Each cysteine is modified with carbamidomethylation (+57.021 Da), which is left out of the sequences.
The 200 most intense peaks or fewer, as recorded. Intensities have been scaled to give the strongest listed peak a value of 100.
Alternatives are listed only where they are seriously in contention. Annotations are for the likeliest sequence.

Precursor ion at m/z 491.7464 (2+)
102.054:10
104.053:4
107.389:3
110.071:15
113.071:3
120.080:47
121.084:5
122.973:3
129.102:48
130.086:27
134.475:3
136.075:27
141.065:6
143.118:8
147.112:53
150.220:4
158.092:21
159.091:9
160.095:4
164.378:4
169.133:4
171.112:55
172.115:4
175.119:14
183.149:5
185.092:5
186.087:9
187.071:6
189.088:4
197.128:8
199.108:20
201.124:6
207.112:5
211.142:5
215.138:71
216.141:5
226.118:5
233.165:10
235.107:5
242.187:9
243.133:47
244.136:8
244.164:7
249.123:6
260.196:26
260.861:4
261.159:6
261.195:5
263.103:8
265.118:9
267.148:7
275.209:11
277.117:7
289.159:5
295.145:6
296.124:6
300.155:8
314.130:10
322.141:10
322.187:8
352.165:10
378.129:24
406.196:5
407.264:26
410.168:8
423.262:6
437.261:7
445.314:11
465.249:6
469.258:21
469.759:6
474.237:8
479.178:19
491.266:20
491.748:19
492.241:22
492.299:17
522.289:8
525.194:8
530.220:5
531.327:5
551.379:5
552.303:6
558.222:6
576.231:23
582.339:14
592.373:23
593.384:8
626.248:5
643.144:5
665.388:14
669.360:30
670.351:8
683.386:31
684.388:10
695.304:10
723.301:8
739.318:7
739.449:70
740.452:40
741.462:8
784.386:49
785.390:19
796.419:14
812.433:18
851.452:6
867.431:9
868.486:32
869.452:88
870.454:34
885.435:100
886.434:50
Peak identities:
ion	m/z
imm. F	120.080
imm. F 13C	121.084
y1-H2O	129.102
y1-NH3	130.086
y1	147.112
a2	171.112
a2 13C	172.115
b2	199.108
y2-H2O	242.187
y2	260.196
b3-H2O	296.124
int DFD	378.129
y3	407.264
int FDF	410.168
int TDFD	479.178
precursor^2	491.748
y4	522.289
int DFDF	525.194
b5-H2O	558.222
b5	576.231
y5	669.360
a6	695.304
b6	723.301
y6	784.386
y6 13C	785.390
y7-H2O	867.431
y7	885.435
y7 13C	886.434
Putative IDs:
* PTDFDFLK (very high)
Formula: C47H67N9O14; Mass error: -2.5 ppm; Backbone bonds with an ion: 7 of 7; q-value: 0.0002; Neutral mass: 981.478 Da; Order taken from the database: none

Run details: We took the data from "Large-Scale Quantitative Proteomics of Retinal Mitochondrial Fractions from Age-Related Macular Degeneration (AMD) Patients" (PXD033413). Sample from Homo sapiens. The sample: material: retinal pigment epithelium, organelle-enriched fraction; clinical group: no AMD (Minnesota Grading System stage 1). Protease for the digest: trypsin. Analysis was carried out on Orbitrap Fusion Lumos.